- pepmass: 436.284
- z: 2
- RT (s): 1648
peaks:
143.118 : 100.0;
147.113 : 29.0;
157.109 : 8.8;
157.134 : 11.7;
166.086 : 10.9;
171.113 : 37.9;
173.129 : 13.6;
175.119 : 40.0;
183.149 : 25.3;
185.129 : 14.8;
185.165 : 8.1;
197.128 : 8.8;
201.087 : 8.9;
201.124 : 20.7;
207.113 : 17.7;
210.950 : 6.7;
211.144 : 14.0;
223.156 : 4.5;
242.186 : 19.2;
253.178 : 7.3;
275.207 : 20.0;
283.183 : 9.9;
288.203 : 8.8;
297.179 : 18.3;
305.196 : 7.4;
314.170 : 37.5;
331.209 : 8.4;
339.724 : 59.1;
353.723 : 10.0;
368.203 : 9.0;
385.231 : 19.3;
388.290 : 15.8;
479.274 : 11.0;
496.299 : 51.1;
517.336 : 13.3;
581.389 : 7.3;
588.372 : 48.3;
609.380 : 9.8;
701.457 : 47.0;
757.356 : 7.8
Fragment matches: 143.118 = a2; 588.372 = y5; 701.457 = y6; 171.113 = b2; 314.170 = internal-IAE; 147.113 = y1; 275.207 = y2; 388.290 = y3; 517.336 = y4
Candidates, best first:
1. AVIAELKK [99%]
Chemical formula: C40H74N10O11
Calculated monoisotopic mass: 870.5539 Da
Backbone bonds with an ion: 6 of 7
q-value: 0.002
Neutral mass: 870.553 Da
Order not fixed by the main ion series: A1-V2

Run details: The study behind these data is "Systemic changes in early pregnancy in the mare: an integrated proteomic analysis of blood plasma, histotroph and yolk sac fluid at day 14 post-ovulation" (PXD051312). Taxon: Equus caballus. The proteins had been digested by trypsin. For these spectra the fragmentation method was HCD.